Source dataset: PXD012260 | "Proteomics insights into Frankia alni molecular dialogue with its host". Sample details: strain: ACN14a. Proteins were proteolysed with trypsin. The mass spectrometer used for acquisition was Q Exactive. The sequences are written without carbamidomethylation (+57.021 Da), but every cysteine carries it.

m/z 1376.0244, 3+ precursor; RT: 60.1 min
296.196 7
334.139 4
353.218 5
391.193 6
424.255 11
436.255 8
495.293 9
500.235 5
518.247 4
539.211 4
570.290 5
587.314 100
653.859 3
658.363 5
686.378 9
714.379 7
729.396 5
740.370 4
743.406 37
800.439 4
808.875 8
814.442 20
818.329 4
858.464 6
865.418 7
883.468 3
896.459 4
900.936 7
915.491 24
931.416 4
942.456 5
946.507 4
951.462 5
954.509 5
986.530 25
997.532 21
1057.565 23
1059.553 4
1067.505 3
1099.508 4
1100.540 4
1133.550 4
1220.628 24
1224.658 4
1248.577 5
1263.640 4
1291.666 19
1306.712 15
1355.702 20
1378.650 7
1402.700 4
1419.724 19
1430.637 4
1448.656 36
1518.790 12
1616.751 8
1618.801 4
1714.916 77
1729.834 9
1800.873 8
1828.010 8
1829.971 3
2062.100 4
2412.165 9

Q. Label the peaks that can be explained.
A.
- 391.193: y3 +ESR
- 587.314: y5 +PV
- 686.378: y6 +V
- 743.406: y7 +G
- 814.442: y8 +A
- 915.491: y9 +T
- 986.530: y10 +A
- 1057.565: y11 +A
- 1220.628: y12 +Y
- 1291.666: y13 +A
- 1419.724: y14 +Q
- 1518.790: y15 +V
- 1714.916: y17 +PV
- 1828.010: y18 +L
- 2062.100: y20 +SF
- 518.247: b5
- 1133.550: b10
- 1248.577: b11 +D
- 1448.656: b13 +EA
- 1616.751: b15 +PA
- 808.875: b15++
- 1729.834: b16 +L
- 865.418: b16++
- 1800.873: b17 +A
- 900.936: b17++
- 951.462: b18++ +T
- 2412.165: b22
- 570.290: y5-NH3
- 1402.700: y14-NH3
- 500.235: b5-H2O
- 1430.637: b13-H2O
- 942.456: b18-H2O++
- 1067.505: b20-H2O++
- 296.196: int(PVV)
- 353.218: int(APAL)
- 424.255: int(PVVQ)
- 495.293: int(PVVQA)

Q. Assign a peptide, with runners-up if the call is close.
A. TDSTIIYTHTDEAPALATYSFLPVVQAYAATAGVPVESR (0.99)

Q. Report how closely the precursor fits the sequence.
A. The m/z should be 1376.0267 in theory, so the error is -1.7 ppm.

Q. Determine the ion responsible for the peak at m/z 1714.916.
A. The ion at m/z 1714.916 is y17, corresponding to the last 17 residues (PVVQAYAATAGVPVESR), charge 1+.